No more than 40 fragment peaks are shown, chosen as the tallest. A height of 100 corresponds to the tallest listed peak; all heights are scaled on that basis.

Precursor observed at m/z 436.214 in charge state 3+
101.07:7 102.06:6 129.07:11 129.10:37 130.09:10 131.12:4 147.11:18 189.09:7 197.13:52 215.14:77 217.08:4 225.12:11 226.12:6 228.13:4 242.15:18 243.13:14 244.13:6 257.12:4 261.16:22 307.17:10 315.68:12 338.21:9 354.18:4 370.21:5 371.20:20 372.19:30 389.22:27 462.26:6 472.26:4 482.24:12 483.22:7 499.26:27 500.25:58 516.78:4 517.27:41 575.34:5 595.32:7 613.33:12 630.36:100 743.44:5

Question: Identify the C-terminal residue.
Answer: That is lysine (K).

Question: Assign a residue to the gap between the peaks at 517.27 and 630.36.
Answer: Peak-to-peak difference 113.09; matches leucine or isoleucine (L/I), residue mass 113.08.

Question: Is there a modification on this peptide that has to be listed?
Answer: Yes. Modification list: acetylation on the N-terminus.

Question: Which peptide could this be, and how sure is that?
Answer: [Acetyl]-EYADRLQQNK
Est. probability: 0.90

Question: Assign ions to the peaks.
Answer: 147.11: y1; 261.16: y2; 389.22: y3; 517.27: y4; 630.36: y5; 315.68: y5²⁺; 129.10: y1-H2O; 130.09: y1-NH3; 244.13: y2-NH3; 371.20: y3-H2O; 372.19: y3-NH3; 499.26: y4-H2O; 500.25: y4-NH3; 613.33: y5-NH3; 307.17: y5-NH3²⁺; 242.15: internal-LQ; 257.12: internal-QQ; 370.21: internal-LQQ; 101.07: Imm-Q; 102.06: Imm-E

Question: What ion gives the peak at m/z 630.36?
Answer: Peak m/z 630.36 -> y5: the last 5 residues (LQQNK), charge 1+.

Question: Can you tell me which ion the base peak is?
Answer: The peak at m/z 630.36 comes from y5, that is, the last 5 residues (LQQNK), charge 1+.